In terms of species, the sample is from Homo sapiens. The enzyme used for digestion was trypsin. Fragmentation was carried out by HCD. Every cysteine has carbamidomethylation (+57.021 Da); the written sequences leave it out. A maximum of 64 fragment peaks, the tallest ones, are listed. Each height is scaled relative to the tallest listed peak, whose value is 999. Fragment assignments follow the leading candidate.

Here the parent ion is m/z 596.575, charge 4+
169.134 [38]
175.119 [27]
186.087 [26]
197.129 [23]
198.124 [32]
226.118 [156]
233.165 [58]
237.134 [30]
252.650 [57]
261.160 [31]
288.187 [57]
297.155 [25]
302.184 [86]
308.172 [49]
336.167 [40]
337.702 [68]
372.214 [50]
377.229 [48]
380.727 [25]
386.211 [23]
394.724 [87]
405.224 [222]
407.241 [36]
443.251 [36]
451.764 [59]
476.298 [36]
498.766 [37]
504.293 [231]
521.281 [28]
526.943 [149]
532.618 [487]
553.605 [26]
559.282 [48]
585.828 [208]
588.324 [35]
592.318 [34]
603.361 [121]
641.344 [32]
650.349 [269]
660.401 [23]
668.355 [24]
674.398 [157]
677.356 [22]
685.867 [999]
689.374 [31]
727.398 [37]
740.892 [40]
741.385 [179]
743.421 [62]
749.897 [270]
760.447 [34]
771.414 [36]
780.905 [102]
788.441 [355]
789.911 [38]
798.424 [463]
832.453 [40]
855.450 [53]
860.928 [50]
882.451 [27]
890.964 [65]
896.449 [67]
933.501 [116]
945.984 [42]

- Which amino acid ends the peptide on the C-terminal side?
  R (arginine).

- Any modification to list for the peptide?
  Negative.

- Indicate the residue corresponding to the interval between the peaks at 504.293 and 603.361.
  The gap comes to 99.068. The residue that fits is valine (V), residue mass 99.068.

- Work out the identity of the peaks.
  m/z 175.119: y1 +R
m/z 585.828: y9^2
m/z 650.349: y10^2 +E
m/z 685.867: y11^2 +A
m/z 749.897: y12^2 +Q
m/z 798.424: y13^2 +P
m/z 532.618: y13^3
m/z 855.450: y14^2 +N
m/z 890.964: y15^2 +A
m/z 197.129: b2 +PV
m/z 405.224: b4 +AH
m/z 504.293: b5 +V
m/z 252.650: b5^2
m/z 603.361: b6 +V
m/z 302.184: b6^2
m/z 674.398: b7 +A
m/z 337.702: b7^2
m/z 788.441: b8 +N
m/z 394.724: b8^2
m/z 443.251: b9^2 +P
m/z 727.398: y5-NH3
m/z 641.344: y10-H2O^2
m/z 677.356: y11-NH3^2
m/z 740.892: y12-H2O^2
m/z 741.385: y12-NH3^2
m/z 789.911: y13-NH3^2
m/z 882.451: y15-NH3^2
m/z 771.414: b8-NH3
m/z 386.211: b8-NH3^2
m/z 498.766: b10-NH3^2
m/z 169.134: a2
m/z 377.229: a4
m/z 476.298: a5
m/z 760.447: a8
m/z 592.318: precursor-NH3^4
m/z 186.087: internal AN
m/z 198.124: internal PQ-CO
m/z 226.118: internal PQ
m/z 237.134: internal HV
m/z 297.155: internal PQA
m/z 308.172: internal VAH
m/z 407.241: internal VAHV

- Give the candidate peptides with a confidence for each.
  PVAHVVANPQAEGQLQWLNRR - 99%

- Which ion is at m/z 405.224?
  Ion: b4. m/z: 405.224. Corresponds to the first 4 residues (PVAH), charge 1+.

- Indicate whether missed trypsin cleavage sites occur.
  No cut occurred after R20, so the count is 1.

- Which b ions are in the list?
  b2, b4, b5, b6, b7, b8 and b9.